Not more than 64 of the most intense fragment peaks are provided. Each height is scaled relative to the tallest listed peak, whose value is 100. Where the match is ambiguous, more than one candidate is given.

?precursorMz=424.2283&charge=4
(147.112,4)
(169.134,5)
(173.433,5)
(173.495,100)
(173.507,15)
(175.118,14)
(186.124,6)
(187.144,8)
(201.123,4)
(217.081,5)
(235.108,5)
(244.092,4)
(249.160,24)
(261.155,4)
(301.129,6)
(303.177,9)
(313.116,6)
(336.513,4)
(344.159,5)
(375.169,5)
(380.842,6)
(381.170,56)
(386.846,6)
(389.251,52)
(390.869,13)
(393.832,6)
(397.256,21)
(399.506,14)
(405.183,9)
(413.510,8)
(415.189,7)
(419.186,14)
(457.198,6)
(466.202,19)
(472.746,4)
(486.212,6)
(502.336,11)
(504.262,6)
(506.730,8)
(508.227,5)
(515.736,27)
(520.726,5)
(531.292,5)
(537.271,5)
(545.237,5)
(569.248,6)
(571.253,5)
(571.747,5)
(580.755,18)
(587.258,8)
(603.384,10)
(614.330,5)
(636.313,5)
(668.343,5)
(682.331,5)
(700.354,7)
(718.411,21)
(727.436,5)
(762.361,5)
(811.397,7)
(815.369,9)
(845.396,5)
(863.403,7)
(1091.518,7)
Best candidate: YLYHGQTLDTLGGKK
Match confidence: confident
Close rivals: n/a
Molecular formula: C77H120N20O23 | Intensity explained: 22% | Bonds covered: 7 of 14 | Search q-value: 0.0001 | Measured neutral mass: 1692.884 Da | Order not fixed by the main ion series: Y1-Q6, G12-K14
Assignments: y4 (389.25), a2 (249.16), y7 (718.41), y5 (502.34), y6 (603.38), b9 (1091.52), b7 (863.40), internal YHGQ (486.21), b6 (762.36), b7-H2O (845.40), y1 (147.11)

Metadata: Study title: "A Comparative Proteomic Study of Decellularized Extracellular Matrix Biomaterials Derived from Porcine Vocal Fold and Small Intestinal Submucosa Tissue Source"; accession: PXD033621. The sample analysed here came from Sus scrofa. Recorded for this sample: material: small intestinal submucosa; treatment: decellularized (commercial). The protease here was trypsin. The measurements were made on Orbitrap Fusion.